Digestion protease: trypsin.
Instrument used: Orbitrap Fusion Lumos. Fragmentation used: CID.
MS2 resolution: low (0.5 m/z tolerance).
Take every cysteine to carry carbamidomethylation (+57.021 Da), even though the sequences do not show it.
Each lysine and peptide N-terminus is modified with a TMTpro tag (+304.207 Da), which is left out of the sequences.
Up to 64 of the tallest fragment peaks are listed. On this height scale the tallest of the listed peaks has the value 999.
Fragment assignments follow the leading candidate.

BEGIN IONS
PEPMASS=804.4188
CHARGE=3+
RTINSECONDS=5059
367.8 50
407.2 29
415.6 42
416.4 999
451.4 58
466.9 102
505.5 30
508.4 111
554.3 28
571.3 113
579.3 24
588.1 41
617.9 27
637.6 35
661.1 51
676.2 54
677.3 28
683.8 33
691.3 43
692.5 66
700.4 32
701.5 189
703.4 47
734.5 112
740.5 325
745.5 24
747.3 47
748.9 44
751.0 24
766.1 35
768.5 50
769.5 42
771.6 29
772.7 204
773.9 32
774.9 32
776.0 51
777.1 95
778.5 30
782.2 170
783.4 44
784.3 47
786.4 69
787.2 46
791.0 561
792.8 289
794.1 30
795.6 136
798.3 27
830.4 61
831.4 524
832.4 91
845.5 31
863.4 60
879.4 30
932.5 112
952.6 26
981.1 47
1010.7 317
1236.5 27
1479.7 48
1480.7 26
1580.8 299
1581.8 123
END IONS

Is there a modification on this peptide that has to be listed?
The answer is no.

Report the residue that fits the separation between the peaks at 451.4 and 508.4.
Spacing 57.0 -> glycine (G), residue mass 57.0.

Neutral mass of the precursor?
In daltons, 2410.235, from (m/z − 1.00728) × 3.

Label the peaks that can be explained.
451.4 (y(1) +K), 508.4 (y(2) +G), 637.6 (y(3) +E), 734.5 (y(4) +P), 367.8 (y(4) 2+), 831.4 (y(5) +P), 416.4 (y(5) 2+), 932.5 (y(6) +T), 466.9 (y(6) 2+), 701.5 (y(10) 2+), 774.9 (y(11) 2+ +F), 703.4 (b(4)), 863.4 (b(5) +C), 1010.7 (b(6) +F), 1236.5 (b(8) +PE), 1479.7 (b(10) +NE), 740.5 (b(10) 2+), 1580.8 (b(11) +T), 791.0 (b(11) 2+), 952.6 (b(14) 2+ +PPE), 981.1 (b(15) 2+ +G), 845.5 (b(5)-H2O), 782.2 (b(11)-H2O 2+), 832.4 (y(5) M+1), 1480.7 (b(10) M+1), 1581.8 (b(11) M+1)

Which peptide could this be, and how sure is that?
GVELCFPENETPPEGK (confidence 99%)

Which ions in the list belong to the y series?
y1, y2, y3, y4, y5, y6, y10 and y11.

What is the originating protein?
Serine/threonine-protein kinase ATR (ATR, Q13535), residues 1979 to 1994.

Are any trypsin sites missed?
No missed cleavages.

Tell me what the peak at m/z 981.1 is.
m/z 981.1 is due to b(15) 2+, that is, the first 15 residues (GVELCFPENETPPEG), charge 2+.